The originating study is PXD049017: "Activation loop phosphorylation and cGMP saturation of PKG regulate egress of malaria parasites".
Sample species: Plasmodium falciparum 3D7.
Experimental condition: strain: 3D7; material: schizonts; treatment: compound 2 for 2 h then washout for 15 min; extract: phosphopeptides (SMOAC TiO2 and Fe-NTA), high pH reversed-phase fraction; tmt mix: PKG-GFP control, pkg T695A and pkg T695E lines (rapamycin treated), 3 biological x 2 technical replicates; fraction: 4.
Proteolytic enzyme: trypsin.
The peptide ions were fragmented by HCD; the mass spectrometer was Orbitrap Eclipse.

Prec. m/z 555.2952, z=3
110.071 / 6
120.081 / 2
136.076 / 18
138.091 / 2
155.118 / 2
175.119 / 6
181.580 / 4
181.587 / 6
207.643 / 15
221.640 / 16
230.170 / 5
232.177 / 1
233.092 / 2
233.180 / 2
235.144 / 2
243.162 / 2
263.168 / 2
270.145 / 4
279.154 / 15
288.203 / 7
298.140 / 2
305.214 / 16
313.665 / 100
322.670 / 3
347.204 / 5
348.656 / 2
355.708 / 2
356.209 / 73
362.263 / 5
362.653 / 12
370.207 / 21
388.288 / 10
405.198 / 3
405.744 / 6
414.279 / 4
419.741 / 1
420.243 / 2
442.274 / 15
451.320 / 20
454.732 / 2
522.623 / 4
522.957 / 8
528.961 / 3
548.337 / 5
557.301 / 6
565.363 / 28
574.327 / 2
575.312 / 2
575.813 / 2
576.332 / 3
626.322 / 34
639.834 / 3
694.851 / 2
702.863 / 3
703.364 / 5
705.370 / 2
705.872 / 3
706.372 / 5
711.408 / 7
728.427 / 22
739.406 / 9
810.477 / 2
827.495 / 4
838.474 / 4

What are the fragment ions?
{"y1": 451.320, "y2": 565.363, "y3": 728.427, "y4": 827.495, "b1": 442.274, "b1^2+": 221.640, "b2": 557.301, "b2^2+": 279.154, "b3^2+": 362.653, "y2-NH3": 548.337, "b3-H3PO4": 626.322, "b3-H3PO4^2+": 313.665, "b4-H3PO4": 739.406, "b4-H3PO4^2+": 370.207, "b5-H3PO4": 838.474, "b5-H3PO4^2+": 419.741, "a1": 414.279, "imm(H)": 110.071, "imm(Y)": 136.076, "cleaved tag": 305.214}

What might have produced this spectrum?
[+304.2071]-HDS[+79.9663]IVYNK[+304.2071]
Posterior probability: 99%